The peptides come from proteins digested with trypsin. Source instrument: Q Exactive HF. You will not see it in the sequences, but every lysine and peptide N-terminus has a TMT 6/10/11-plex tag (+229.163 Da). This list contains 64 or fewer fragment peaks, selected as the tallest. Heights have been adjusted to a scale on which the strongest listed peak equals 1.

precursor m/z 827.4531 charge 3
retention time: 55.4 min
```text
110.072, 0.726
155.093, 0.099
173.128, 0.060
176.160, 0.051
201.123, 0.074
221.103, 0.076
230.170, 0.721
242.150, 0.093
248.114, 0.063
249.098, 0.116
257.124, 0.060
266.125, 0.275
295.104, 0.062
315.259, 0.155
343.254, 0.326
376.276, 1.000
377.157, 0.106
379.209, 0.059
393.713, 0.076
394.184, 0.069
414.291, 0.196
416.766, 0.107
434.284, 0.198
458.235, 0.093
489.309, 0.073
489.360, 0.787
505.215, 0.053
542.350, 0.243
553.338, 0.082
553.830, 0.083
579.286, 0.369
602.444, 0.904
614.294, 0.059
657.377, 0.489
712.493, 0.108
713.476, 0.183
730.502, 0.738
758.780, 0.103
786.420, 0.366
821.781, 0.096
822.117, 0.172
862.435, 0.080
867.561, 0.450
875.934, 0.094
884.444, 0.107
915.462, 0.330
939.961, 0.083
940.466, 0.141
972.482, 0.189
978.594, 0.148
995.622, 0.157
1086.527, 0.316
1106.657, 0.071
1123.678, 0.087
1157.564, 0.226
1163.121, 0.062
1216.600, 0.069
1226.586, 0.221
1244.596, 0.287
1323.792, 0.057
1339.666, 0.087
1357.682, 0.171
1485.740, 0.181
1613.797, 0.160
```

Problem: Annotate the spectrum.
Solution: {"376.276": "y1 +K", "489.360": "y2 +I", "602.444": "y3 +L", "730.502": "y4 +Q", "867.561": "y5 +H", "434.284": "y5(2+)", "995.622": "y6 +Q", "1123.678": "y7 +Q", "1323.792": "y9 +SL", "343.254": "b1 +L", "414.291": "b2 +A", "542.350": "b3 +Q", "657.377": "b4 +D", "786.420": "b5 +E", "915.462": "b6 +E", "972.482": "b7 +G", "1086.527": "b8 +N", "1157.564": "b9 +A", "1244.596": "b10 +S", "1357.682": "b11 +L", "1485.740": "b12 +Q", "1613.797": "b13 +Q", "875.934": "b14(2+) +H", "939.961": "b15(2+) +Q", "712.493": "y4-H2O", "713.476": "y4-NH3", "978.594": "y6-NH3", "1106.657": "y7-NH3", "553.830": "y7-NH3(2+)", "1226.586": "b10-H2O", "1339.666": "b11-H2O", "315.259": "a1", "1216.600": "a10", "821.781": "p-NH3(3+)", "173.128": "int SL-CO", "201.123": "int SL", "242.150": "int LQ", "257.124": "int QQ", "266.125": "int QH", "379.209": "int HQL", "394.184": "int QQH", "110.072": "imm(H)", "230.170": "tag ion", "822.117": "p-NH3(3+) iso1", "940.466": "b15(2+) iso1"}

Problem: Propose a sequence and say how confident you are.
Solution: LAQDEEGNASLQQHQLIK [very high, 99%]